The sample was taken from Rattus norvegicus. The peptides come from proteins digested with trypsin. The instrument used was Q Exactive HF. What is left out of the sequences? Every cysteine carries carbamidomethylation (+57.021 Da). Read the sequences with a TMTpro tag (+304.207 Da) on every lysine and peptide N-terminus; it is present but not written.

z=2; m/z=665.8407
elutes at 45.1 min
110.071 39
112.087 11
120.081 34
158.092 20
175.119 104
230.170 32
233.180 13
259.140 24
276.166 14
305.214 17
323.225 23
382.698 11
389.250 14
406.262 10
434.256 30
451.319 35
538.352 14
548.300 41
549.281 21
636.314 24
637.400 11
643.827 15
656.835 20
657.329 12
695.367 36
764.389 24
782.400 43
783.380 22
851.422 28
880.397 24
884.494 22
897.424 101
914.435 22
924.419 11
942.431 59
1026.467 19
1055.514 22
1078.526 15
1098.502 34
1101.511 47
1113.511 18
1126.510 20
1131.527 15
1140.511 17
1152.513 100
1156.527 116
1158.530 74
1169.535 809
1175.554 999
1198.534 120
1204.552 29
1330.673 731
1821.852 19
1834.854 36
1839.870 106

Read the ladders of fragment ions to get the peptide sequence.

Precursor (2+) at m/z 665.8407: neutral mass 1329.667 Da.

y ladder, read from the C-terminal end, beginning with water plus a proton (19.018):
y1 175.119: +156.101 = R
y2 276.166: +101.047 = T
y3 389.250: +113.084 = L/I
y4 549.281: +160.031 = C(+57.02)
y5 636.314: +87.033 = S
y6 783.380: +147.066 = F
y7 897.424: +114.044 = N
What remains between the final y ion and the whole peptide (MH+)? 433.25 = E with the terminal +304.21

Starting from a proton (1.007), the b series reads from the N-terminus:
b1 434.256: +433.249 = E with the terminal +304.21
b2 548.300: +114.044 = N
b3 695.367: +147.067 = F
b4 782.400: +87.033 = S
b5 942.431: +160.031 = C(+57.02)
b6 1055.514: +113.083 = L/I
(MH+ - H2O) less the final b ion: 257.15 = possibly R + T (order not shown)

The peptide in the match is ENFSCLTR, at 1329.667 Da by calculation. Caveat: nothing in these steps tells L from I.

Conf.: very high
Matched peaks: 112.087 imm(R-NH3); 120.081 imm(F); 158.092 y1-NH3; 175.119 y1; 259.140 y2-NH3; 276.166 y2; 305.214 cleaved tag; 389.250 y3; 406.262 a1; 434.256 b1; 548.300 b2; 549.281 y4; 636.314 y5; 656.835 p-H2O 2+; 657.329 p-NH3 2+; 695.367 b3; 764.389 b4-H2O; 782.400 b4; 783.380 y6; 880.397 y7-NH3; 897.424 y7; 914.435 a5; 924.419 b5-H2O; 942.431 b5; 1055.514 b6; 1330.673 p